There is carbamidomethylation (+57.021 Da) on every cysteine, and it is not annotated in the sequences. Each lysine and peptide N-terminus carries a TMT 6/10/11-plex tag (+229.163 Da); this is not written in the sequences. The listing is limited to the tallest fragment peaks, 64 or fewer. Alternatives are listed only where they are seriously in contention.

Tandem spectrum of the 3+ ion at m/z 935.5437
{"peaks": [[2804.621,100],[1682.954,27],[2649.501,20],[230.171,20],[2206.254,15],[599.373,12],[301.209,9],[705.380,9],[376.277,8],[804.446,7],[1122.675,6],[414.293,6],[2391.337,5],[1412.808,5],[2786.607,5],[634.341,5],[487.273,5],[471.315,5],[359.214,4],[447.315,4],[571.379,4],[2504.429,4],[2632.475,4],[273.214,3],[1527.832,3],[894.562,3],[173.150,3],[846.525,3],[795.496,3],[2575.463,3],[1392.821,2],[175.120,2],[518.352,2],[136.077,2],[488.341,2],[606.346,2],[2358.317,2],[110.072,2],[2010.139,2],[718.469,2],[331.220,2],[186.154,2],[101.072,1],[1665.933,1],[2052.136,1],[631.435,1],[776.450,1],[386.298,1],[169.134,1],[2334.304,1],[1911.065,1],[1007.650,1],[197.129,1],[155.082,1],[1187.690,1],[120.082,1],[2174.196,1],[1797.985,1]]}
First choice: ALGQPVVIDNRPGAGGNIGASLAAK 99%
Formula: C117[13C]8H212N34[15N]2O36
Matched intensity: 76%
Backbone bonds with an ion: 16 of 24
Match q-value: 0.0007
Protein match: Probable extra-cytoplasmic solute receptor (H16_B0202, Q0K4S1)
Protein's organism: Cupriavidus necator
Order not fixed by the main ion series: P5-V6, N10-R11, P12-A14, G15-I18, G19-A20
Fragment ions:
376.277  y1
447.315  y2
518.352  y3
631.435  y4
718.469  y5
846.525  y7
1187.690  y11
1412.808  y14
1682.954  y16
1797.985  y17
1911.065  y18
2010.139  y19
2206.254  y21
2334.304  y22
2391.337  y23
2504.429  y24
301.209  b1
414.293  b2
471.315  b3
599.373  b4
795.496  b6
894.562  b7
1007.650  b8
1122.675  b9
1392.821  b11
2174.196  b21
2358.317  b23
776.450  y15-NH3²⁺
1665.933  y16-NH3
273.214  a1
386.298  a2
571.379  a4
2804.621  precursor
101.072  Imm-Q
230.171  tag ion

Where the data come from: The sample derives from Cupriavidus necator H16. Sample details: strain: H16; material: cells. Protein cleavage by trypsin. Spectra were acquired on Q Exactive. Where isotope peaks gave a fragment's charge, it was converted to its singly charged m/z.